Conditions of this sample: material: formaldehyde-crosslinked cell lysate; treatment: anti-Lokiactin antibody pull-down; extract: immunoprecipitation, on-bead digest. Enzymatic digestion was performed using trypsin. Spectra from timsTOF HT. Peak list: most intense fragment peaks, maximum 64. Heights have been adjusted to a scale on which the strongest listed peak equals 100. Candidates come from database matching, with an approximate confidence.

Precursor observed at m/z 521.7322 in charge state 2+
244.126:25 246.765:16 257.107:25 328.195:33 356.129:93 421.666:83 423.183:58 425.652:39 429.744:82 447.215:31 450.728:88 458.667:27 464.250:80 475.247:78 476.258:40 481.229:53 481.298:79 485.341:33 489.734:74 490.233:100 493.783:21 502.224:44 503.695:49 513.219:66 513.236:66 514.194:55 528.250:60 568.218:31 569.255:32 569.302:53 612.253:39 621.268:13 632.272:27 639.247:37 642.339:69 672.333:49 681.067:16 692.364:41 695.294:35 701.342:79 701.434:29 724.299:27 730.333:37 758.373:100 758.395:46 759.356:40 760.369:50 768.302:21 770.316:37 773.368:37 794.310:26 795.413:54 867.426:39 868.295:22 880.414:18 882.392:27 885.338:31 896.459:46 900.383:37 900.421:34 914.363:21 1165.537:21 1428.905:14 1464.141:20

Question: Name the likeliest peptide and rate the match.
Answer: M(+15.99)HGPEAEQK
Conf.: probable, 95%

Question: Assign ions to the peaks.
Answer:
a2: 257.107
y4: 475.247
prec-CH4SO(2+): 489.734
prec-NH3(2+): 513.219
b5: 568.218
b6: 639.247
y6: 701.342
y7: 758.373
b7: 768.302

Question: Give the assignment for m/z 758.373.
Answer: m/z: 758.373 | Ion: y7 | Description: the last 7 residues (GPEAEQK), charge 1+

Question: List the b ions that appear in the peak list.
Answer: b5, b6 and b7.

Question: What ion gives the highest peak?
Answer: The ion y7 accounts for m/z 758.373: the last 7 residues (GPEAEQK), charge 1+.